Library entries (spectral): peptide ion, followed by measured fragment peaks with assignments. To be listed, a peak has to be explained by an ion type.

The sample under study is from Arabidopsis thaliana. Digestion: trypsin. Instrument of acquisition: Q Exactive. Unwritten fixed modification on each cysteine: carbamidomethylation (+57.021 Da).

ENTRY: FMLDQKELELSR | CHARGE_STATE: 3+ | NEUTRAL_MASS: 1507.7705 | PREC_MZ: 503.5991
   Product m/z             RA     assignment
--------------------------------------------
       746.412            999             y6
       615.837            614         y10^2+
       493.277            594      y8-NH3^2+
       617.373            569             y5
       874.502            459             y7
       559.298            279          y9^2+
       681.359            261         y11^2+
Chance of being right: 99%